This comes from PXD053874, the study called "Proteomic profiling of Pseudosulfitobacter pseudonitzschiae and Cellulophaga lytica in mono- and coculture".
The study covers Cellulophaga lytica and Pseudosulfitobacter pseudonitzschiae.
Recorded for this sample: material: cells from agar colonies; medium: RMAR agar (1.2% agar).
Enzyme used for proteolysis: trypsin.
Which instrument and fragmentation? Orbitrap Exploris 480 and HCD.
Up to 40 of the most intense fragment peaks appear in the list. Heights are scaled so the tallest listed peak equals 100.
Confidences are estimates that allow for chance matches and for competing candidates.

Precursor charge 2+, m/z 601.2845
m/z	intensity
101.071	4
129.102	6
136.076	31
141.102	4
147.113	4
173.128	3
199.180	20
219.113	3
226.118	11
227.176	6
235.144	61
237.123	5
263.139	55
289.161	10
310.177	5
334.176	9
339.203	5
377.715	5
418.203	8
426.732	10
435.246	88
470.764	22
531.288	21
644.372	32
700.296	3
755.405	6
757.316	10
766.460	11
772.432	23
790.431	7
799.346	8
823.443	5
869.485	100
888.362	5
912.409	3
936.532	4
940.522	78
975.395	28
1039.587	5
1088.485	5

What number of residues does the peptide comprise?
The peptide has 11 residues.

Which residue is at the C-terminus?
Lysine, symbol K.

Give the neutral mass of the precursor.
Subtract 1.00728 from the m/z and multiply the result by 2: 1200.554 Da.

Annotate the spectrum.
- y1, 147.113
- y2, 310.177
- y6, 700.296
- y7, 757.316
- y8, 888.362
- y9, 975.395
- y10, 1088.485
- b2, 227.176
- y1-H2O, 129.102
- a2, 199.180
- Imm-Y, 136.076

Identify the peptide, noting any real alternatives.
#1 ILSMGMSGDYK, probability 0.99
Likely also present: YVAPQLLENR (2+), giving b2 263.139, y2 289.161, b3 334.176, y3 418.203, y4 531.288, y5 644.372, y6 772.432, y7 869.485, y8 940.522, y9 1039.587